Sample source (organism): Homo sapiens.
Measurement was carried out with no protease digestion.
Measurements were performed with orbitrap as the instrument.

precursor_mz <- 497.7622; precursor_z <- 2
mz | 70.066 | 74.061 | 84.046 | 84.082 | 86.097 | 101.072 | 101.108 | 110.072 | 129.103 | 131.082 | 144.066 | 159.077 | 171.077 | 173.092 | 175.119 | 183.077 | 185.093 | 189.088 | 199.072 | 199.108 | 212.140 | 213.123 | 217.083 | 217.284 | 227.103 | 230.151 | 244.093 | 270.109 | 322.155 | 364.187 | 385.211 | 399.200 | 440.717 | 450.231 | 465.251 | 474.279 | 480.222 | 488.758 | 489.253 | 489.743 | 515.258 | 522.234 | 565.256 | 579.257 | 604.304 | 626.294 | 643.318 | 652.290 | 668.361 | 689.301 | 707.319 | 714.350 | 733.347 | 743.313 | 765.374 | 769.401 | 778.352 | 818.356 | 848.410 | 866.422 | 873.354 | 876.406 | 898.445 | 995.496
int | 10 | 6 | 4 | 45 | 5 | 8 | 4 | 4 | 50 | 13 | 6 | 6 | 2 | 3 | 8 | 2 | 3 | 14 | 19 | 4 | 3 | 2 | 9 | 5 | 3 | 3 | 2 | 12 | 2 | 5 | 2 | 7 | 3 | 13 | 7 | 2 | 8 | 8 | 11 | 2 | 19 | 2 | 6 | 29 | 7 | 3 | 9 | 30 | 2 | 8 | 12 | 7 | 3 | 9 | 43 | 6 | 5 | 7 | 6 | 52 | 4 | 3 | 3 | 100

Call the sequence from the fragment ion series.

Precursor m/z = 497.7622, charge = 2+, neutral mass = 993.510 Da.

y series, read from the C-terminus, starting from water plus a proton (19.018):
y1 175.119: +156.101 = R
y 450.231: +275.112 = maybe F + Q, or K + M(+15.99), or M(+15.99) + Q; order not shown
y 565.256: +115.025 = D
y 652.290: +87.034 = S
y 765.374: +113.084 = L/I
y 866.422: +101.048 = T
Remainder from the last y ion to MH+: 128.10 = K

Partial sequence: KTLSD<gap 275.112>R. Each L may be isoleucine.

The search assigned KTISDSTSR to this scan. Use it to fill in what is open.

275.112 Da is STS, whose residues add up to 275.112.
Calculated mass 993.509 Da; observed 993.510 Da.

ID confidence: high
Ions assigned:
74.06	immonium T
84.08	immonium K-NH3
86.10	immonium L/I
101.11	a1
175.12	y1
212.14	b2-H2O
213.12	b2-NH3
230.15	b2
450.23	y4
488.76	parent-H2O++
489.25	parent-NH3++
565.26	y5
652.29	y6
765.37	y7
848.41	y8-H2O
866.42	y8